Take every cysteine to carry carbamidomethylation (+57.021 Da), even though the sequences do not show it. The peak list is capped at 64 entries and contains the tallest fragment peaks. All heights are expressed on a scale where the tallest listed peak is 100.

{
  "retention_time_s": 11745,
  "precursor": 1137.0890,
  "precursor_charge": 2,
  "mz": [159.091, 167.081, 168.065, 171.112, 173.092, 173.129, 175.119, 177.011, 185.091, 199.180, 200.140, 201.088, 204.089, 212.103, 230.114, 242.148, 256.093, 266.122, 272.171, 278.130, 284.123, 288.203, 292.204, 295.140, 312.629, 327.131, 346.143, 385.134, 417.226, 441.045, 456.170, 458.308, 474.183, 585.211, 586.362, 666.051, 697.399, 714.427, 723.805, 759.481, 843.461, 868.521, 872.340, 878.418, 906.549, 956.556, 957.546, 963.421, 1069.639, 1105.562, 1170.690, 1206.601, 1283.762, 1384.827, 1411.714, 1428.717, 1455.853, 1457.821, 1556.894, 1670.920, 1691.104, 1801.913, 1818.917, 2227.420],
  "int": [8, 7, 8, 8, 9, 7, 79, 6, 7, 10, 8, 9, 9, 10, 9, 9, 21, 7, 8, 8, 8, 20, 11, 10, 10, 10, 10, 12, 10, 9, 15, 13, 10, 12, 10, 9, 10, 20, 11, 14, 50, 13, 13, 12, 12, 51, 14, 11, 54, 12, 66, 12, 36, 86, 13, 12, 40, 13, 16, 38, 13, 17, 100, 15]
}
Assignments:
175.12 → y1 +R
288.20 → y2 +I
458.31 → y4 +GL
586.36 → y5 +Q
714.43 → y6 +Q
843.46 → y7 +E
956.56 → y8 +L
1069.64 → y9 +L
1170.69 → y10 +T
1283.76 → y11 +L
1384.83 → y12 +T
1455.85 → y13 +A
1556.89 → y14 +T
1670.92 → y15 +N
474.18 → b5
697.40 → y6-17
256.09 → b3-18
385.13 → b4-18
456.17 → b5-18
585.21 → b6-18
872.34 → b9-17
171.11 → internal GL
173.09 → internal TA
201.09 → internal EA
Proposed sequence: DGTEAENTATLTLLEQQGLIR
Confidence in the match: very strong, 99%
Other candidates: -
Mods: none | Protein: Phosphoenolpyruvate carboxykinase [GTP], mitochondrial (PCK2, Q16822) | Position in protein: 64-84 | Taxon: Homo sapiens | Neutral mass: 2272.163 Da | Stretches of unproven order: D1-A5, G18-L19

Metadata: The sample comes from Homo sapiens. Sample details: material: colon mucosa biopsy; clinical group: rheumatoid arthritis, gastrointestinal healthy; method: label-free LC-MS/MS, Q Exactive Plus, positive DDA. Precursors were fragmented using HCD.